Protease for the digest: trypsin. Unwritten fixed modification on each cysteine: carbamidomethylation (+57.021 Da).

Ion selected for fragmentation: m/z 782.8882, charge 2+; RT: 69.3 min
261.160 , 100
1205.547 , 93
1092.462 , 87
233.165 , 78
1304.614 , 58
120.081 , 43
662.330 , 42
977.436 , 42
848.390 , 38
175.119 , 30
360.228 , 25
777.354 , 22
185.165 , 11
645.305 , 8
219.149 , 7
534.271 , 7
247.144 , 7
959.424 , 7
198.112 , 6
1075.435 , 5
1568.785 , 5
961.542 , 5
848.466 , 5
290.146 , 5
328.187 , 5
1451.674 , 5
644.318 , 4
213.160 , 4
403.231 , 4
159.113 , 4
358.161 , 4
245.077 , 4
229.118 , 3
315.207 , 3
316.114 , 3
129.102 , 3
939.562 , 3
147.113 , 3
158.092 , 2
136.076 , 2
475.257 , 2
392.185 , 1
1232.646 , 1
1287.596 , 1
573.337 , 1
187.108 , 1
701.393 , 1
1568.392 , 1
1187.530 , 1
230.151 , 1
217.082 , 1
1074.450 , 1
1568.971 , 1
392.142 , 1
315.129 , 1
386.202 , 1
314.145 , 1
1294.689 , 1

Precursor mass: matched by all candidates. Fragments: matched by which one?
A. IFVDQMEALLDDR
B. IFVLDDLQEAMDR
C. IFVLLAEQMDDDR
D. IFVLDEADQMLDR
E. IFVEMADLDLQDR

Answer: D
Looking at matched b and y ions, we get 8 for A, 9 for B, 8 for C, 14 for D and 7 for E.

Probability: 0.99
Ion assignments: b(2) (261.160); y(10) (1205.547); y(9) (1092.462); a(2) (233.165); y(11) (1304.614); Imm-F (120.081); y(5) (662.330); y(8) (977.436); y(7) (848.390); y(1) (175.119); b(3) (360.228); y(6) (777.354); VL-CO internal (185.165); y(5)-NH3 (645.305); FV-CO internal (219.149); y(4) (534.271); FV internal (247.144); y(8)-H2O (959.424); y(9)-NH3 (1075.435); y(2) (290.146); VLD internal (328.187); y(12) (1451.674); y(5)-H2O (644.318); VL internal (213.160); y(3) (403.231); LDE internal (358.161); DE internal (245.077); LD internal (229.118); DEA internal (316.114); y(1)-NH3 (158.092); FVLD internal (475.257); y(11)-NH3 (1287.596); y(10)-H2O (1187.530); DE-CO internal (217.082); y(9)-H2O (1074.450); ADQ internal (315.129); y(3)-NH3 (386.202)
Another precursor seems to contribute: SVDETTQGLALDGVLFQNQALK, 3+, precursor 783.08. Ions: y(1) (147.113); b(2) (187.108); y(5) (573.337); y(6) (701.393); y(7) (848.466); y(8) (961.542)